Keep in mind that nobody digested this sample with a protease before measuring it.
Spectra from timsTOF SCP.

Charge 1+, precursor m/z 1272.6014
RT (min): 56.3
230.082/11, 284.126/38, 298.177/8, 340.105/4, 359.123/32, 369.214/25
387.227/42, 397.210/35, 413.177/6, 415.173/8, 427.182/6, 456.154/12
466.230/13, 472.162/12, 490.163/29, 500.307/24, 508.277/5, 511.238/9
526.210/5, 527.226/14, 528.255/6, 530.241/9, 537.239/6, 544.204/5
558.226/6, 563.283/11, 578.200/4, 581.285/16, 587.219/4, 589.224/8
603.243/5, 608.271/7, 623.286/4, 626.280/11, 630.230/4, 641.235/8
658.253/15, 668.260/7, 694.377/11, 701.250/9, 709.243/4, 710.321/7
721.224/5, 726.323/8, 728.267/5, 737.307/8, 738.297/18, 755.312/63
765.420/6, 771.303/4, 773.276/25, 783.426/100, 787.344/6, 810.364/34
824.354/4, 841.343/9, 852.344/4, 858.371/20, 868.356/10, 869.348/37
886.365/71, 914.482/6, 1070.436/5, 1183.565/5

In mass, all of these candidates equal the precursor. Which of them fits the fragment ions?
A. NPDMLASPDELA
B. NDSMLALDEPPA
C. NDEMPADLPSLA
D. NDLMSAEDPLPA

C, sequence NDEMPADLPSLA. The matched b and y ions number 2 for A, 2 for B, 13 for C and 2 for D.

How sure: 99%
Peak annotations: [(783.426, "y8+"), (886.365, "b8+"), (387.227, "y4+"), (284.126, "PAD internal"), (869.348, "b8-NH3+"), (397.210, "PADL internal"), (359.123, "b3+"), (490.163, "b4+"), (369.214, "y4-H2O+"), (773.276, "b7+"), (500.307, "y5+"), (858.371, "a8+"), (658.253, "b6+"), (230.082, "b2+"), (868.356, "b8-H2O+"), (415.173, "MPAD internal"), (298.177, "LPS internal"), (641.235, "b6-NH3+"), (914.482, "y9+"), (765.420, "y8-H2O+"), (1183.565, "b11+"), (1070.436, "b10+"), (587.219, "b5+")]